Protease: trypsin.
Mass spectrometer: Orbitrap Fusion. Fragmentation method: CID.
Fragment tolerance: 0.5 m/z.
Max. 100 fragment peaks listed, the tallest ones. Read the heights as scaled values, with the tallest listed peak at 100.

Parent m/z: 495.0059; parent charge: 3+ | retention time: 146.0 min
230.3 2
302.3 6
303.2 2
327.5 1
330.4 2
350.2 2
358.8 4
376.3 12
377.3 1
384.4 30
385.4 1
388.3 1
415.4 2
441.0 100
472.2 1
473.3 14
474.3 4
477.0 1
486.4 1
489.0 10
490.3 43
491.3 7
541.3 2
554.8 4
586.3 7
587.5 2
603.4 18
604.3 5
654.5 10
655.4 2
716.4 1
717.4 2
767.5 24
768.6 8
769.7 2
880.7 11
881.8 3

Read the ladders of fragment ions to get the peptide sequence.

The neutral mass calculated from the precursor m/z 495.0059 and charge 3+ is 1481.996 Da.

For the y series, read from the C-terminus and start from water plus a proton (19.018):
y1 376.3: +357.3 = K(+229.16)
y2 490.3: +114.0 = N
y3 603.4: +113.1 = L/I
From the last y ion to the whole peptide (MH+): 879.6 = a stretch of undetermined residues

Starting from a proton (1.007), the b series reads from the N-terminus:
b 541.3: +540.3 = a stretch of undetermined residues
b 654.5: +113.2 = L/I
b 767.5: +113.0 = L/I
b 880.7: +113.2 = L/I
Beyond the last b ion, up to the whole peptide (MH+, less water): 584.3 = a stretch of undetermined residues

That gives [540.3 Da]LLLLNK(+229.16); these steps do not settle the rest. Read L as L or I.

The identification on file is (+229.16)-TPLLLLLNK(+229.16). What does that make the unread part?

(+229.16)-TPL weighs 540.347, for the gap of 540.3.
Total: 1481.995 Da calculated, 1481.996 Da from the precursor.

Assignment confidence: 0.99
Fragment matches: 302.3 y3++ | 358.8 y4++ | 376.3 y1 | 377.3 y1 M+1 | 384.4 b5++ | 441.0 b6++ | 473.3 y2-NH3 | 474.3 y2-NH3 M+1 | 490.3 y2 | 491.3 y2 M+1 | 541.3 b3 | 586.3 y3-NH3 | 587.5 y3-NH3 M+1 | 603.4 y3 | 604.3 y3 M+1 | 654.5 b4 | 655.4 b4 M+1 | 767.5 b5 | 768.6 b5 M+1 | 880.7 b6 | 881.8 b6 M+1